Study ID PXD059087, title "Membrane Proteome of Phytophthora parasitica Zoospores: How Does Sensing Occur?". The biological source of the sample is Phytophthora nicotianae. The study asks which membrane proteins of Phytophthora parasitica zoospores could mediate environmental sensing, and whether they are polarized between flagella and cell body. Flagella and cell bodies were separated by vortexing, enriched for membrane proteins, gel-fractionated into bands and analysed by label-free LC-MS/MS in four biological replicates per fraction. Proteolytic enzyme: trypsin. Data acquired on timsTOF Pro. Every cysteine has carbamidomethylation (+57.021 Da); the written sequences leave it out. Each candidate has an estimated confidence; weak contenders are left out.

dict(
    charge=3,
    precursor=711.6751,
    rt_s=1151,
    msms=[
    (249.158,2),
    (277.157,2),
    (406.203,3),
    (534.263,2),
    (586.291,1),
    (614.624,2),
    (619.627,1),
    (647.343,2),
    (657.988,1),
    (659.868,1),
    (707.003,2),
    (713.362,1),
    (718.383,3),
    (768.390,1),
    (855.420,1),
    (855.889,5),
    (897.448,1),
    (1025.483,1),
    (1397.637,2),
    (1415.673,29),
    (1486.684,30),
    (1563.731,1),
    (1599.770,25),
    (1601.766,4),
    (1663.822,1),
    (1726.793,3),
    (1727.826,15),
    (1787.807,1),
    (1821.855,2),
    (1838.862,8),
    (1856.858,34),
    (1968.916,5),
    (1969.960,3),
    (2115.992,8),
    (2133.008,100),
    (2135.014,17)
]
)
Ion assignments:
277.157: b2
406.203: b3
534.263: b4
619.627: y16^3
647.343: b5
713.362: y6
718.383: b6
855.420: y15-H2O^2
1397.637: y12-H2O
1486.684: y13
1599.770: y14
1663.822: y15-CH4SO
1726.793: b15-NH3
1727.826: y15
1838.862: y16-H2O
1856.858: y16
1968.916: b17-H2O
1969.960: y17
Peptide: YLEQLAPM(ox)FHSSHSVNEK
Estimated probability: 90%
Other contenders: none
Modified residues: oxidation on M8; Chemical formula: C94H141N25O30S; Matched intensity: 44%; Backbone bonds with an ion: 7 of 17; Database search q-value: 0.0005; Neutral mass: 2132.003 Da; Order not fixed by the main ion series: P7-S12, H13-K18